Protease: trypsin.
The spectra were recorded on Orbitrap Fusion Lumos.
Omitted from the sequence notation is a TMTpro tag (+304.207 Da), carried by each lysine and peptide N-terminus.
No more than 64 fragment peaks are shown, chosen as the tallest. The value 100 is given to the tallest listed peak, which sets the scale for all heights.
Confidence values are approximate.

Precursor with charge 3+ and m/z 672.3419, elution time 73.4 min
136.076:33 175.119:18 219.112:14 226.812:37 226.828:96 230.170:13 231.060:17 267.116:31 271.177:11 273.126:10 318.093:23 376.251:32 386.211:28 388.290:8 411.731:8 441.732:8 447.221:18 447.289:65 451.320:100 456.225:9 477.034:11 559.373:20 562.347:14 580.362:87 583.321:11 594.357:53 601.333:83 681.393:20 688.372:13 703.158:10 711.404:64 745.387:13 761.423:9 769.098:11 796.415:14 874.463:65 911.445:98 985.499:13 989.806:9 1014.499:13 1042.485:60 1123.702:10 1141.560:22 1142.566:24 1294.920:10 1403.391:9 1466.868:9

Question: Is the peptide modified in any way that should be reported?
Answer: Yes, modified as follows: deamidation on N5.

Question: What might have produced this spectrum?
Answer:
1) AAFSN[+0.9840]DMVYMEK (0.99)

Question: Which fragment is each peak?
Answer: 451.320 [y1 +K] | 580.362 [y2 +E] | 711.404 [y3 +M] | 874.463 [y4 +Y] | 376.251 [b1 +A] | 447.289 [b2 +A] | 594.357 [b3 +F] | 681.393 [b4 +S] | 796.415 [b5 +N[+0.9840]] | 911.445 [b6 +D] | 1042.485 [b7 +M] | 1141.560 [b8 +V] | 562.347 [y2-H2O] | 219.112 [internal AF] | 231.060 [internal N[+0.9840]D] | 318.093 [internal SN[+0.9840]D] | 136.076 [Y immonium] | 1142.566 [b8 isotope]

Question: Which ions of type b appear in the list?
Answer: b1, b2, b3, b4, b5, b6, b7 and b8.

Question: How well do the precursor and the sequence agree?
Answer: Computed m/z 672.3418, giving +0.1 ppm error.